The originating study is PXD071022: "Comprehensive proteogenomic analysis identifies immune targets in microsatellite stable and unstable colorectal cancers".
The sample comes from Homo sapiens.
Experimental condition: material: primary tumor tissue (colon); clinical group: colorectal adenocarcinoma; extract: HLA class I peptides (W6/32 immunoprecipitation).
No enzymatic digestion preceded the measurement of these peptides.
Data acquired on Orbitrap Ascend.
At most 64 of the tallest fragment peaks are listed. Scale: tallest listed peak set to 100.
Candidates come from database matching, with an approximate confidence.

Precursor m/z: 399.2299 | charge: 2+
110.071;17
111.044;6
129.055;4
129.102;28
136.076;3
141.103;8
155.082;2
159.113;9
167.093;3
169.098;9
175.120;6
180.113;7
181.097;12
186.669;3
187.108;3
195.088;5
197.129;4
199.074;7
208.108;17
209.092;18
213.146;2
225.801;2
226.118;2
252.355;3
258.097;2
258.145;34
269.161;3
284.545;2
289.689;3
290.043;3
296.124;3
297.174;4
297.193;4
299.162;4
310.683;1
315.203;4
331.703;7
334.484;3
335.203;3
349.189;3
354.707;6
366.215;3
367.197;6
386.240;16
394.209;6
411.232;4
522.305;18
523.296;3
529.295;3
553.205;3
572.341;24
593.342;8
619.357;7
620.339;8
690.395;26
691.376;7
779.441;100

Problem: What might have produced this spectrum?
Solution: APGSVKAPA (confidence 99%)

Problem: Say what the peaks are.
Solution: a2 = 141.103; b2 = 169.098; y2 = 187.108; b3-H2O = 208.108; b3 = 226.118; y3 = 258.145; b7-H2O++ = 297.174; internal-KAP = 297.193; internal-SVK = 315.203; b8++ = 354.707; y4 = 386.240; b5-H2O = 394.209; b6-H2O = 522.305; y6 = 572.341; b7-H2O = 593.342; b8-H2O = 690.395; b8-NH3 = 691.376

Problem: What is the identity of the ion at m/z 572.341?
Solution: Identity of m/z 572.341: y6 - the last 6 residues (SVKAPA), charge 1+.

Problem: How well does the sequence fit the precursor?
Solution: Computed m/z 399.2294, giving +1.2 ppm error.

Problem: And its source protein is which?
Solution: 1-phosphatidylinositol 4,5-bisphosphate phosphodiesterase beta-1 (PLCB1, Q9NQ66), residues 884 to 892.